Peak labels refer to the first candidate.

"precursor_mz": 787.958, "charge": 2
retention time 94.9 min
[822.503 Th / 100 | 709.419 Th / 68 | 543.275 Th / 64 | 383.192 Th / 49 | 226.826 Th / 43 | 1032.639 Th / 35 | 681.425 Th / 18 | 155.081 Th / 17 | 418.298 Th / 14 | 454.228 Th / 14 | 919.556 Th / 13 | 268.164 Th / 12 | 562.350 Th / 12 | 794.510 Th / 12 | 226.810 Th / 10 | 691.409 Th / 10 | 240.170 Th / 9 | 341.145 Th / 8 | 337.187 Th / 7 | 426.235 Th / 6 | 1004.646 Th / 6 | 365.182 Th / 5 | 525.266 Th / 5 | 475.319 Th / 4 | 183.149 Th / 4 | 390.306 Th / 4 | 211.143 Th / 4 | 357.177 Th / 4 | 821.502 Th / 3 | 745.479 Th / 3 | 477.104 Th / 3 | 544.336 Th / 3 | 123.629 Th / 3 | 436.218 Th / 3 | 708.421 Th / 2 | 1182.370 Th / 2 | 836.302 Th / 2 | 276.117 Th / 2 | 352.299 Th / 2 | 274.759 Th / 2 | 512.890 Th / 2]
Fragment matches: 276.117 (y3), 543.275 (y6), 418.298 (b1), 475.319 (b2), 562.350 (b3), 709.419 (b4), 822.503 (b5), 919.556 (b6), 1032.639 (b7), 525.266 (y6-H2O), 544.336 (b3-H2O), 691.409 (b4-H2O), 390.306 (a1), 681.425 (a4), 794.510 (a5), 1004.646 (a7), 155.081 (PG internal), 183.149 (IP-CO internal), 211.143 (IP internal), 268.164 (IPG internal), 357.177 (GIDA internal), 383.192 (PGID internal), 454.228 (PGIDA internal)
What it could be:
- (tmtpro)-IGSFIPIPGIDAA [firm]
Monoisotopic mass: 1573.9040 Da; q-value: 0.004; Observed mass: 1573.901 Da; Cleavage: one end was not made by the enzyme

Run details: Enzyme used for proteolysis: trypsin. Acquisition was done on Orbitrap Fusion Lumos.